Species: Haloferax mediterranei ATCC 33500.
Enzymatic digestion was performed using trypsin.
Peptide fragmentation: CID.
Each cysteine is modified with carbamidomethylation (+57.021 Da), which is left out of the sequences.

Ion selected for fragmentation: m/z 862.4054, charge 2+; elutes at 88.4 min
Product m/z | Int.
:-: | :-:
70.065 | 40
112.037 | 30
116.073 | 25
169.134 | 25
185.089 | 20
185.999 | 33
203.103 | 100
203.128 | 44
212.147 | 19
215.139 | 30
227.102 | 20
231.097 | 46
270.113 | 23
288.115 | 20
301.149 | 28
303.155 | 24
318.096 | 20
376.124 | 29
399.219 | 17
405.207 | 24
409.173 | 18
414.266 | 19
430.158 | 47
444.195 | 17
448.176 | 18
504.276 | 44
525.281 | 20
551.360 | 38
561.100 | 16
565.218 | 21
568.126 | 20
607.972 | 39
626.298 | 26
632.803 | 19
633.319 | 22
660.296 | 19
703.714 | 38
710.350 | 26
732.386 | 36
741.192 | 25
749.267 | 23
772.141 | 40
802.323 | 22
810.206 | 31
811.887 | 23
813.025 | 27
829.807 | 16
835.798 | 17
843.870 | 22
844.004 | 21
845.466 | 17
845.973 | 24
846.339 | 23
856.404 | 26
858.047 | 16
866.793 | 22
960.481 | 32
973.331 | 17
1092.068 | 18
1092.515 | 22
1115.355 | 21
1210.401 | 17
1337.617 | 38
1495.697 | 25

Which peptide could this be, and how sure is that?
- TEGVDFDDLVESELR: confident

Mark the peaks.
mz,ion
504.28,y4
633.32,y5
732.39,y6
845.47,y7
1337.62,y11
231.10,b2
288.12,b3
203.10,a2

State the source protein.
ArsR family transcriptional regulator (HFX_2106, I3R6D7), residues 80 to 94.

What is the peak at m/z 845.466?
You are looking at y7 at m/z 845.466, which corresponds to the last 7 residues (LVESELR), charge 1+.